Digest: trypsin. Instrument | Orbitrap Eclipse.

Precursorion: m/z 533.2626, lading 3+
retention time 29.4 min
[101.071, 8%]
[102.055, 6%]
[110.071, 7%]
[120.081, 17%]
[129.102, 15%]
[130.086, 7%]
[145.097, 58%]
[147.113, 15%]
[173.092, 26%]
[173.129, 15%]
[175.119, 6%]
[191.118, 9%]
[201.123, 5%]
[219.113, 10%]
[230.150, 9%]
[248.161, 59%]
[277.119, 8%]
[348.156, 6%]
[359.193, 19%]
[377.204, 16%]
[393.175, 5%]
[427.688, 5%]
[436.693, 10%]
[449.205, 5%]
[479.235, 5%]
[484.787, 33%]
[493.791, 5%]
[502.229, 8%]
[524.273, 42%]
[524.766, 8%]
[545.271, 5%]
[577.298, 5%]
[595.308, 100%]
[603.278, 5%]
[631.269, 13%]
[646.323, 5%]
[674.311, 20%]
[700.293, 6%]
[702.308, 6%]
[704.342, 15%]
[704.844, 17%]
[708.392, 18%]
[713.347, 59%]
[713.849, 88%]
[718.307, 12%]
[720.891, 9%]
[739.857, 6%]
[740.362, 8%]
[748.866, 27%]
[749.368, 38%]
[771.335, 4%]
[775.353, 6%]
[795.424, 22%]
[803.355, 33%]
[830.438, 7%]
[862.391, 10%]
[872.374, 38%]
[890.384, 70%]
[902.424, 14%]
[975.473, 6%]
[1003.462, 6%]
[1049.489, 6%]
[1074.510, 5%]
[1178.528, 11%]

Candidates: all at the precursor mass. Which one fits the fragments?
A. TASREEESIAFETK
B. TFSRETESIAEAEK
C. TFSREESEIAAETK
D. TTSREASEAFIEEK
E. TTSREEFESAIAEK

It is A, TASREEESIAFETK. Matched b and y fragment ions: 16 for A, 2 for B, 4 for C, 4 for D and 2 for E.

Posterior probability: 0.99
Marked peaks: 595.31 y5; 713.85 y12(2+)+i; 890.38 b8; 713.35 y12(2+); 248.16 y2; 145.10 a2; 524.27 y4; 872.37 b8-18; 749.37 y13(2+)+i; 803.36 b7; 748.87 y13(2+); 173.09 b2; 795.42 y7; 674.31 b6; 359.19 y3-18; 708.39 y6; 704.84 y12-18(2+)+i; 120.08 F immonium; 377.20 y3; 129.10 y1-18; 704.34 y12-18(2+); 147.11 y1; 173.13 int. SI-28; 862.39 a8; 436.69 b8-18(2+); 219.11 int. AF; 230.15 y2-18; 191.12 int. AF-28; 740.36 y13-18(2+)+i; 277.12 int. FE; 502.23 int. SREE; 130.09 y1-17; 102.06 E immonium; 739.86 y13-18(2+); 775.35 a7; 348.16 int. AFE; 1003.46 b9; 975.47 a9; 393.18 b7-18(2+); 1074.51 b10; 545.27 b5; 449.21 int. AFET; 201.12 int. SI; 577.30 y5-18